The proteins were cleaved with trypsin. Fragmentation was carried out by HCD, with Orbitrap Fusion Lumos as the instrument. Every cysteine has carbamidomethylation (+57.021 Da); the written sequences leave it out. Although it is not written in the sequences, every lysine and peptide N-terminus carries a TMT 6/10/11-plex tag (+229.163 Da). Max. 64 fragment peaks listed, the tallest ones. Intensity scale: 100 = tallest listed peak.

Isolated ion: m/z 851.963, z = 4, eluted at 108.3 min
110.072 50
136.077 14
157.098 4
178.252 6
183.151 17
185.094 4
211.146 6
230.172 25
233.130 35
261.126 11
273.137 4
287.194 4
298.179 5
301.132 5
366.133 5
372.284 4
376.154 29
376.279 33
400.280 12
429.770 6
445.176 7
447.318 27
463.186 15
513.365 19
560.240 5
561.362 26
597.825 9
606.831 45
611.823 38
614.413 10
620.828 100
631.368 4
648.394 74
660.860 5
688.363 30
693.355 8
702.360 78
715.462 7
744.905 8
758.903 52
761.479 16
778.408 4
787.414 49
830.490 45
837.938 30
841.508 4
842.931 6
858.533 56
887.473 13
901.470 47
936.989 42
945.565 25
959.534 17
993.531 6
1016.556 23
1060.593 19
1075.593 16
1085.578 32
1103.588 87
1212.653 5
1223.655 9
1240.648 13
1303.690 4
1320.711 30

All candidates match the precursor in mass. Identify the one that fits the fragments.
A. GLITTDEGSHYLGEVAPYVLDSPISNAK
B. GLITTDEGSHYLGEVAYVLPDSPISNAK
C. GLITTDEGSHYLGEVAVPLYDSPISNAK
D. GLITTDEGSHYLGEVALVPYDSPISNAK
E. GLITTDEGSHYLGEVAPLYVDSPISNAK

Answer: D
Matched ions (b and y): 26 for A, 26 for B, 26 for C, 29 for D and 26 for E.

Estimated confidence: almost certain
Matched peaks: 376.279 (y1), 447.318 (y2), 561.362 (y3), 648.394 (y4), 761.479 (y5), 858.533 (y6), 429.770 (y6++), 945.565 (y7), 1060.593 (y8), 1223.655 (y9), 1320.711 (y10), 660.860 (y10++), 287.194 (b1), 400.280 (b2), 513.365 (b3), 614.413 (b4), 715.462 (b5), 830.490 (b6), 959.534 (b7), 1016.556 (b8), 1103.588 (b9), 1240.648 (b10), 620.828 (b10++), 702.360 (b11++), 758.903 (b12++), 787.414 (b13++), 901.470 (b15++), 936.989 (b16++), 993.531 (b17++), 631.368 (y4-NH3), 841.508 (y6-NH3), 1303.690 (y10-NH3), 1085.578 (b9-H2O), 611.823 (b10-H2O++), 693.355 (b11-H2O++), 778.408 (b13-H2O++), 842.931 (b14-H2O++), 372.284 (a2), 1075.593 (a9), 1212.653 (a10), 157.098 (internal SP-CO), 183.151 (internal PI-CO), 185.094 (internal SP), 211.146 (internal PI), 233.130 (internal PY-CO), 261.126 (internal PY), 273.137 (internal HY-CO), 298.179 (internal SPI), 301.132 (internal HY), 366.133 (internal YDS), 376.154 (internal PYD), 463.186 (internal PYDS), 560.240 (internal PYDSP), 110.072 (H immonium), 136.077 (Y immonium), 230.172 (whole tag)